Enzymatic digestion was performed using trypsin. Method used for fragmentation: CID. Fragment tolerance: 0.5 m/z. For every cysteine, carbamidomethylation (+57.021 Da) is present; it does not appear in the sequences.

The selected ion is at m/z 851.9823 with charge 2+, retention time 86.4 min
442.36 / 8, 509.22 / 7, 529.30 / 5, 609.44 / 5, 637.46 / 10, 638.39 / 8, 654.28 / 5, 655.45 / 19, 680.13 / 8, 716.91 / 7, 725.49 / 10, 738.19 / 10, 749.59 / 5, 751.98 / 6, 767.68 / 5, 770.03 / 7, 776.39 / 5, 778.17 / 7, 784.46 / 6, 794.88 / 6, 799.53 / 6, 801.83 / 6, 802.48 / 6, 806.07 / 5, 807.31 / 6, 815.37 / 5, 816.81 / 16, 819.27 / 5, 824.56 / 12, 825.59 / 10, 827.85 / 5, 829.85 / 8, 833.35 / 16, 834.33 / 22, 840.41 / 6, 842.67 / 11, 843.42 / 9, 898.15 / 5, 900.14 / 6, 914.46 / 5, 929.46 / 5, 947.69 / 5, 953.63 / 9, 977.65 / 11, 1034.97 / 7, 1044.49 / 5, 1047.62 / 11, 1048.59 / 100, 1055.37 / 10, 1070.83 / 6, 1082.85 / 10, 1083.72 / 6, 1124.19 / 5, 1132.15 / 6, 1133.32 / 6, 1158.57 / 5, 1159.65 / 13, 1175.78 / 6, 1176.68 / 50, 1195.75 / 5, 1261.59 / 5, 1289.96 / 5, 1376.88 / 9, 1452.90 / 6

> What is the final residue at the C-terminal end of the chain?
That is lysine (K).

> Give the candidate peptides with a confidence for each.
LNVSIQPNEVNLQVK[Label:13C(6)15N(2)]
Certainty: 99%

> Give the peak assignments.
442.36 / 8 ?, 509.22 / 7 b5-H2O, 529.30 / 5 ?, 609.44 / 5 y5, 637.46 / 10 b6-H2O, 638.39 / 8 ?, 654.28 / 5 ?, 655.45 / 19 b6, 680.13 / 8 ?, 716.91 / 7 ?, 725.49 / 10 ?, 738.19 / 10 ?, 749.59 / 5 ?, 751.98 / 6 ?, 767.68 / 5 ?, 770.03 / 7 ?, 776.39 / 5 ?, 778.17 / 7 ?, 784.46 / 6 ?, 794.88 / 6 ?, 799.53 / 6 ?, 801.83 / 6 ?, 802.48 / 6 ?, 806.07 / 5 ?, 807.31 / 6 ?, 815.37 / 5 ?, 816.81 / 16 ?, 819.27 / 5 ?, 824.56 / 12 ?, 825.59 / 10 ?, 827.85 / 5 ?, 829.85 / 8 ?, 833.35 / 16 ?, 834.33 / 22 ?, 840.41 / 6 ?, 842.67 / 11 ?, 843.42 / 9 ?, 898.15 / 5 ?, 900.14 / 6 ?, 914.46 / 5 ?, 929.46 / 5 ?, 947.69 / 5 ?, 953.63 / 9 ?, 977.65 / 11 b9-H2O, 1034.97 / 7 ?, 1044.49 / 5 ?, 1047.62 / 11 ?, 1048.59 / 100 y9, 1055.37 / 10 ?, 1070.83 / 6 ?, 1082.85 / 10 ?, 1083.72 / 6 ?, 1124.19 / 5 ?, 1132.15 / 6 ?, 1133.32 / 6 ?, 1158.57 / 5 ?, 1159.65 / 13 y10-NH3, 1175.78 / 6 ?, 1176.68 / 50 y10, 1195.75 / 5 ?, 1261.59 / 5 ?, 1289.96 / 5 y11, 1376.88 / 9 y12, 1452.90 / 6 ?